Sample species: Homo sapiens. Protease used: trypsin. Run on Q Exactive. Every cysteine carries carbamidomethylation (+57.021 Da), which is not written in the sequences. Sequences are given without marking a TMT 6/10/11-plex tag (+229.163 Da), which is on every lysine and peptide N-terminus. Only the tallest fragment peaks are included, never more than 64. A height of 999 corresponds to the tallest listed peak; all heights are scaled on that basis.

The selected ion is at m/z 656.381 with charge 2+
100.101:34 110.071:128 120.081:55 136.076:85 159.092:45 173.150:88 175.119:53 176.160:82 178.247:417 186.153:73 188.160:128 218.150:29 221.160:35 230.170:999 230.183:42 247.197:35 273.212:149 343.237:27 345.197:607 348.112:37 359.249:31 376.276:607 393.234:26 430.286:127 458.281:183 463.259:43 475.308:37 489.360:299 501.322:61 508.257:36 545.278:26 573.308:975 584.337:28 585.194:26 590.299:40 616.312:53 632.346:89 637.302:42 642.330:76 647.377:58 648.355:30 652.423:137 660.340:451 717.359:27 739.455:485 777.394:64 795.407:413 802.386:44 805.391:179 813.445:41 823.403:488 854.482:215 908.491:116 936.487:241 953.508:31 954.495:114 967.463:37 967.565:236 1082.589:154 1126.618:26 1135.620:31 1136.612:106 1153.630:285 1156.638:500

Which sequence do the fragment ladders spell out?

Precursor neutral mass is 1310.747 Da (m/z 656.381, charge state 2+).

y series | from C-terminus | start H2O + H+ (19.018):
y1 376.276: +357.258 = K(+229.16)
y2 489.360: +113.084 = L/I
y3 652.423: +163.063 = Y
y4 739.455: +87.032 = S
y5 854.482: +115.027 = D
y6 967.565: +113.083 = L/I
Beyond the last y ion, up to the whole peptide (MH+): 344.19 = D with the terminal +229.16

b series, reading in from the N-terminus, initial value a proton (1.007):
b1 345.197: +344.190 = D with the terminal +229.16
b2 458.281: +113.084 = L/I
b3 573.308: +115.027 = D
b4 660.340: +87.032 = S
b5 823.403: +163.063 = Y
b6 936.487: +113.084 = L/I
Last b -> MH+ - H2O (whole peptide): 357.26 = K(+229.16)

So the match is DLDSYLK, and its mass works out to 1310.749 Da. The ladders do not distinguish L from I.

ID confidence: firm, 99%
Fragment matches: 230.17 (intact tag), 573.31 (b3), 345.20 (b1), 376.28 (y1), 823.40 (b5), 739.46 (y4), 660.34 (b4), 795.41 (a5), 489.36 (y2), 936.49 (b6), 967.57 (y6), 854.48 (y5), 458.28 (b2), 805.39 (b5-18), 652.42 (y3), 430.29 (a2), 908.49 (a6), 632.35 (a4), 136.08 (Imm-Y), 642.33 (b4-18), 647.38 (prec-18^2), 359.25 (y1-17)